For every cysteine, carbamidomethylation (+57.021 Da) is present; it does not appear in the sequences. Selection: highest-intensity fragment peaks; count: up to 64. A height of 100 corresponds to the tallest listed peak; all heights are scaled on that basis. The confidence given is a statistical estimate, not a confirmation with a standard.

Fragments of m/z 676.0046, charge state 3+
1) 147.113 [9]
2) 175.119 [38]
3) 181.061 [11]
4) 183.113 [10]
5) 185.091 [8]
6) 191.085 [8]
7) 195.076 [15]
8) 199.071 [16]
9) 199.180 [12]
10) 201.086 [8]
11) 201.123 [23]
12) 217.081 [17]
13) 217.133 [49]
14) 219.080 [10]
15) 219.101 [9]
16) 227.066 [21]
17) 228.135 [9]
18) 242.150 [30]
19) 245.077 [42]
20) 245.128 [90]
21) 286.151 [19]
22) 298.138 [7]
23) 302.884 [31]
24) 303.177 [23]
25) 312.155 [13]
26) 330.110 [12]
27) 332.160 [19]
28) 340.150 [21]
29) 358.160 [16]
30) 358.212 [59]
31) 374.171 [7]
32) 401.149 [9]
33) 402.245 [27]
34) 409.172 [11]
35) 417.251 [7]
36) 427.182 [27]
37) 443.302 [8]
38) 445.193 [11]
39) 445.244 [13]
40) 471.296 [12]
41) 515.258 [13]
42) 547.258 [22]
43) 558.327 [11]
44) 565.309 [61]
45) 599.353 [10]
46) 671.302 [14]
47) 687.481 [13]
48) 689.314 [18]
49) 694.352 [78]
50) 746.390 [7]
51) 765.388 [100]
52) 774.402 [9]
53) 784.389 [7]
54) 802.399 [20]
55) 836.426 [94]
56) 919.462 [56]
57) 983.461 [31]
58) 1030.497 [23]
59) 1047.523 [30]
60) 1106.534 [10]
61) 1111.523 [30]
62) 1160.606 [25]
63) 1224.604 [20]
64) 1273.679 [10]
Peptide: EDLSPFIIQM[Oxidation]AAEYVQR [0.99]
Mods: oxidation on M10; Chemical formula: C90H140N22O29S; Monoisotopic mass: 2024.9877 Da; Error: +2.1 ppm; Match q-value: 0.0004; From protein: Nidogen-1 (Nid1, P10493)
Peak assignments: 175.119 = y1 | 183.113 = LS-H2O internal | 185.091 = SP internal | 191.085 = M[Oxidation]A-CO internal | 201.086 = AE internal | 201.123 = LS internal | 217.081 = a2 | 217.133 = PF-CO internal | 219.080 = M[Oxidation]A internal | 227.066 = b2-H2O | 228.135 = VQ internal | 242.150 = IQ internal | 245.077 = b2 | 245.128 = PF internal | 286.151 = y2-NH3 | 303.177 = y2 | 332.160 = SPF internal | 340.150 = b3-H2O | 358.160 = b3 | 358.212 = PFI internal | 402.245 = y3 | 427.182 = b4-H2O | 445.193 = b4 | 445.244 = LSPF internal | 471.296 = PFII internal | 547.258 = y9-H2O^2 | 565.309 = y4 | 599.353 = PFIIQ internal | 671.302 = b6-H2O | 689.314 = b6 | 694.352 = y5 | 746.390 = PFIIQM[Oxidation] internal | 765.388 = y6 | 774.402 = a7 | 784.389 = b7-H2O | 802.399 = b7 | 836.426 = y7 | 919.462 = y8-CH4SO | 983.461 = y8 | 1047.523 = y9-CH4SO | 1111.523 = y9 | 1160.606 = y10-CH4SO | 1224.604 = y10

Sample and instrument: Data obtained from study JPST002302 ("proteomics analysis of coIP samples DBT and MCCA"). The analysed material came from Mus musculus. Co-immunoprecipitation proteomics from mouse hearts to examine interaction partners of BCKDH complex component DBT and of MCCA in wild type versus mitolnc-deficient mice. Specific antibody pull-downs are compared with IgG control pull-downs, with three biological replicates per group, each analysed as several runs. The sample: treatment: IgG control pull-down. The peptides come from proteins digested with trypsin. Instrument: Q Exactive (fragmentation by HCD).